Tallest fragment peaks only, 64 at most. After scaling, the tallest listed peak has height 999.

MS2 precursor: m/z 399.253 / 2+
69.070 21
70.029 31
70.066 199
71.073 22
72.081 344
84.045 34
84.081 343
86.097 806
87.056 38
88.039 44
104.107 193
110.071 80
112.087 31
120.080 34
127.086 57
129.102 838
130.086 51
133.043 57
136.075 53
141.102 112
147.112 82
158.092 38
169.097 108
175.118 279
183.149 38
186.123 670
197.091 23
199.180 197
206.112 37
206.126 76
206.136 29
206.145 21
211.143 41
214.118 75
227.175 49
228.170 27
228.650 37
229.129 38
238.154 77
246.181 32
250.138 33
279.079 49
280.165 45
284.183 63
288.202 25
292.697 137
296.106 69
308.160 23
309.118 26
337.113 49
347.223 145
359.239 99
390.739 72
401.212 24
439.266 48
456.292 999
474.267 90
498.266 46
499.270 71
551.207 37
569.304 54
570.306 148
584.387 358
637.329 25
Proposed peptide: NVKPLAR - leaning, 80%
Fragment matches: 175.118 is y1, 359.239 is y3, 456.292 is y4, 228.650 is y4++, 584.387 is y5, 292.697 is y5++, 214.118 is b2, 439.266 is b4, 158.092 is y1-NH3, 229.129 is y2-NH3, 284.183 is y5-NH3++, 197.091 is b2-NH3, 87.056 is a1, 186.123 is a2, 390.739 is precursor-NH3++, 183.149 is int. PL-CO, 211.143 is int. PL, 228.170 is int. VK, 70.066 is immonium P, 72.081 is immonium V, 84.081 is immonium K-NH3, 86.097 is immonium L/I, 112.087 is immonium R-NH3

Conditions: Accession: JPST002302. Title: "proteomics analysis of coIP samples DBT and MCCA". The sample was sourced from Mus musculus. Conditions of this sample: treatment: anti-MCCA antibody pull-down. Digestion: trypsin. Tandem mass spectra were obtained on Q Exactive by means of HCD fragmentation.